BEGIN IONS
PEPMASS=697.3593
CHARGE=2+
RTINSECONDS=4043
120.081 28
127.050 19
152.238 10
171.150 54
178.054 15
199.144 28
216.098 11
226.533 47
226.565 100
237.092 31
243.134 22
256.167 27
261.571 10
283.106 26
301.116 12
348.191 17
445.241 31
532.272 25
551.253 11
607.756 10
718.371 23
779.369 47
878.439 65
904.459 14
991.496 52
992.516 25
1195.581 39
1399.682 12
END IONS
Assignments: 348.191 is y3 +NSK, 445.241 is y4 +P, 532.272 is y5 +S, 718.371 is y7 +SV, 904.459 is y8 +W, 991.496 is y9 +S, 1195.581 is y11 +GF, 199.144 is b2 +VV, 256.167 is b3 +G, 171.150 is a2, 120.081 is immonium F
Potential peptides:
1. VVGFSWSVSPNSK: 0.99
Mods: none | Molecular formula: C64H96N16O19 | Backbone bonds with an ion: 8 of 12 | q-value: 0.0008 | Specificity: one end was not made by the enzyme | Order not fixed by the main ion series: S7-V8, N11-K13

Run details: Proteins extracted by bead-beating, short SDS-PAGE migration, single band excised, cysteines alkylated, trypsin digestion; peptides analysed on Orbitrap Exploris 480 in data-dependent mode; spectral counting. Conditions of this sample: organism: Fervidobacterium sp; strain: DSM 21710; genome: CP126500. Proteolytic enzyme: trypsin. The experiment used Orbitrap Exploris 480 as its mass spectrometer.